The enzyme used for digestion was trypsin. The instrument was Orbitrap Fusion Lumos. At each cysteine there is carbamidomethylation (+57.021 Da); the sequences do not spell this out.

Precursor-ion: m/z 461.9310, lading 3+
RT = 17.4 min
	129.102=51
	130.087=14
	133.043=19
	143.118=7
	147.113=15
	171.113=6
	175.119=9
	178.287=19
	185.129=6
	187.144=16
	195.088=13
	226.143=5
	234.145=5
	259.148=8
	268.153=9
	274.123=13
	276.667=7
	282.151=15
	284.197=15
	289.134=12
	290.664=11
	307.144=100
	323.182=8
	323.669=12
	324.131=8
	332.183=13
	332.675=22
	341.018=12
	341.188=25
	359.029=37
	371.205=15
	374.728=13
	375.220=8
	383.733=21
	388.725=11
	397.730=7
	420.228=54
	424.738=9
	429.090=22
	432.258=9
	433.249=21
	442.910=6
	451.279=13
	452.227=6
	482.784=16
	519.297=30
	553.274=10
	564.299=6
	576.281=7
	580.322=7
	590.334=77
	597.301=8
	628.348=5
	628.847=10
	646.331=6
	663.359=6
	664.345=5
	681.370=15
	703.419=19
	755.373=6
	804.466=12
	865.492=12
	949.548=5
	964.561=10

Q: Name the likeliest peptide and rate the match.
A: KKGHETIAVICK - almost certain, 99%

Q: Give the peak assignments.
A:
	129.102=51 [b2^2+]
	130.087=14 [y1-NH3]
	133.043=19 [imm. C(cam)]
	143.118=7 [AV-CO internal]
	147.113=15 [y1]
	171.113=6 [AV internal]
	175.119=9 [none]
	178.287=19 [none]
	185.129=6 [IA internal]
	187.144=16 [none]
	195.088=13 [GH internal]
	226.143=5 [b4^2+]
	234.145=5 [none]
	259.148=8 [none]
	268.153=9 [none]
	274.123=13 [IC internal]
	276.667=7 [none]
	282.151=15 [b5-NH3^2+]
	284.197=15 [IAV internal]
	289.134=12 [y2-H2O]
	290.664=11 [b5^2+]
	307.144=100 [y2]
	323.182=8 [KGH internal]
	323.669=12 [none]
	324.131=8 [GHE internal]
	332.183=13 [b6-H2O^2+]
	332.675=22 [b6-NH3^2+]
	341.018=12 [none]
	341.188=25 [b6^2+]
	359.029=37 [none]
	371.205=15 [none]
	374.728=13 [none]
	375.220=8 [none]
	383.733=21 [none]
	388.725=11 [b7-H2O^2+]
	397.730=7 [b7^2+]
	420.228=54 [y3]
	424.738=9 [b8-NH3^2+]
	429.090=22 [none]
	432.258=9 [none]
	433.249=21 [b8^2+]
	442.910=6 [none]
	451.279=13 [b4]
	452.227=6 [KGHE internal]
	482.784=16 [b9^2+]
	519.297=30 [y4]
	553.274=10 [none]
	564.299=6 [y10^2+]
	576.281=7 [none]
	580.322=7 [b5]
	590.334=77 [y5]
	597.301=8 [none]
	628.348=5 [y11^2+]
	628.847=10 [none]
	646.331=6 [none]
	663.359=6 [b6-H2O]
	664.345=5 [b6-NH3]
	681.370=15 [b6]
	703.419=19 [y6]
	755.373=6 [none]
	804.466=12 [y7]
	865.492=12 [b8]
	949.548=5 [none]
	964.561=10 [b9]